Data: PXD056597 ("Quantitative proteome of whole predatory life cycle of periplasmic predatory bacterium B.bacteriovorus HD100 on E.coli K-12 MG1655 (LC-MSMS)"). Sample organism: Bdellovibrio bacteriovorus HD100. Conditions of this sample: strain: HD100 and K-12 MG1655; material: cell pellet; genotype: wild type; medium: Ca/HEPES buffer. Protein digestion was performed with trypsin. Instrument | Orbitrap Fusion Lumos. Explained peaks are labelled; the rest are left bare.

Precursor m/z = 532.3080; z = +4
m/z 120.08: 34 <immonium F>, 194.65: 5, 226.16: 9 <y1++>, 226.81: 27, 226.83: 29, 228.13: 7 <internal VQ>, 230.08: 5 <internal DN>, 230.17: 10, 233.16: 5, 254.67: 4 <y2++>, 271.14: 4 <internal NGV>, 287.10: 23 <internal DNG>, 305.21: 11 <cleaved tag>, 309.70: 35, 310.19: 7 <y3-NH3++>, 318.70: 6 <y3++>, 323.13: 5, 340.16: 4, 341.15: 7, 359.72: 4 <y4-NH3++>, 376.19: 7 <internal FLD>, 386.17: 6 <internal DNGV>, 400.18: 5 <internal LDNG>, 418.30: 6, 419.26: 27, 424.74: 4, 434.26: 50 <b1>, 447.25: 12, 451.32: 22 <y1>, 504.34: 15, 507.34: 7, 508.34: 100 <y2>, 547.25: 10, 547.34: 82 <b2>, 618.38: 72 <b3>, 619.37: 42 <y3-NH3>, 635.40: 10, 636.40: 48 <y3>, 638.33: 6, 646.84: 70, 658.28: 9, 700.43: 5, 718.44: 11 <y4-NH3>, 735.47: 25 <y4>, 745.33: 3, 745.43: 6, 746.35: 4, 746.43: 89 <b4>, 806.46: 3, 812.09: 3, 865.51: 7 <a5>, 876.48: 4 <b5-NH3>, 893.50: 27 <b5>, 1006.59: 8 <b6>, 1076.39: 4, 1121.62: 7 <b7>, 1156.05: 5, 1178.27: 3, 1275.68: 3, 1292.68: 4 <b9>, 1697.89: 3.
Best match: (tmtpro)-ELAQFLDNGVVQGK(tmtpro)
Posterior probability: 0.99
Chemical formula: C83[13C]14H158N20[15N]4O28
Theoretical neutral mass: 2125.2028 Da
Error: +0.0 ppm
Intensity explained: 68%
Backbone bonds with an ion: 12 of 13
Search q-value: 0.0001
Protein match: HTH cro/C1-type domain-containing protein (Bd0687, Q6MQ01)
Location: 144-157
Taxon: Bdellovibrio bacteriovorus
Order taken from the database: N8-G9